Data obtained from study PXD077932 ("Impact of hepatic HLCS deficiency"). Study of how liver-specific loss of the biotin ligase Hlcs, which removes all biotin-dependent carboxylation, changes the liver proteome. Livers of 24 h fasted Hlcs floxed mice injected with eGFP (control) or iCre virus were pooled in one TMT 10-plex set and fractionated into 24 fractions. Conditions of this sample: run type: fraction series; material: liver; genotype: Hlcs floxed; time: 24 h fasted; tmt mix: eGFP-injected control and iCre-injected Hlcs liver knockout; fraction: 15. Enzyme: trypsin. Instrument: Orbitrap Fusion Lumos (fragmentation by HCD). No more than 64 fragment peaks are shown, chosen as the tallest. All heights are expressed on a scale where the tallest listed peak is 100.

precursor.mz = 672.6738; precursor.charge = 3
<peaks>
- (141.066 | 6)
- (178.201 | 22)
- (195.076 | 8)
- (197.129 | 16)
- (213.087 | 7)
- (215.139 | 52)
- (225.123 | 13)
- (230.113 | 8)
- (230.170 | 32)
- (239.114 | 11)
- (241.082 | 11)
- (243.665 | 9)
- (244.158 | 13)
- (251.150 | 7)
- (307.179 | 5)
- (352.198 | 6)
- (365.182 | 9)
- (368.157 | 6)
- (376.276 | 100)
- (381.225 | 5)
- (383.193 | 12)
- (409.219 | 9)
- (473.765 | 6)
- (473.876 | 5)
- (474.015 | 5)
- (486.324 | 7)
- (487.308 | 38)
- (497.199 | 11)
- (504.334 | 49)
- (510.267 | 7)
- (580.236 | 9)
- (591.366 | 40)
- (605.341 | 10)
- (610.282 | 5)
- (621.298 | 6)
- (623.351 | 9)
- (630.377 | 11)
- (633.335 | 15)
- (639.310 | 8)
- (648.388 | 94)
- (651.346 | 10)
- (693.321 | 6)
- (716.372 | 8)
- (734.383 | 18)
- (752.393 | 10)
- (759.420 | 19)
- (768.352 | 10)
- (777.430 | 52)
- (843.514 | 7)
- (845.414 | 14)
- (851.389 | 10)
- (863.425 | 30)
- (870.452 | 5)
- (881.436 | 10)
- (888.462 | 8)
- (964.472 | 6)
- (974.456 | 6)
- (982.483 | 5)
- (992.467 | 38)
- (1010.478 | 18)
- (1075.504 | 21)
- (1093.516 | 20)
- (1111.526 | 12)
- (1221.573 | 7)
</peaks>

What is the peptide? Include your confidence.
- ELGTLHTEETQEGSQK[+229.1629] | 99%

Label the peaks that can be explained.
y1 +K[+229.1629] (376.276), y2 +Q (504.334), y3 +S (591.366), y4 +G (648.388), y5 +E (777.430), b6 (651.346), b7 +T (752.393), b8 +E (881.436), b9 +E (1010.478), b10 +T (1111.526), y2-H2O (486.324), y2-NH3 (487.308), y2-NH3(2+) (244.158), y4-H2O (630.377), y5-H2O (759.420), y6-NH3 (888.462), b2-H2O (225.123), b4-H2O (383.193), b6-H2O (633.335), b7-H2O (734.383), b8-H2O (863.425), b9-H2O (992.467), b10-H2O (1093.516), b11-H2O (1221.573), a2 (215.139), a6 (623.351), a9 (982.483), int(TQ) (230.113), int(HT) (239.114), int(LH) (251.150), int(TLH) (352.198), int(HTE) (368.157), int(GTLH) (409.219), int(HTEE) (497.199), cleaved tag (230.170)

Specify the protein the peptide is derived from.
UDP-glucose:glycoprotein glucosyltransferase 1 (Uggt1, Q6P5E4), residues 1532 to 1547.

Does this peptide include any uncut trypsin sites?
No site was missed.

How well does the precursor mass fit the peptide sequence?
The computed m/z is 672.6743; the error is therefore -0.7 ppm.

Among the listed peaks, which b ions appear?
b6, b7, b8, b9 and b10.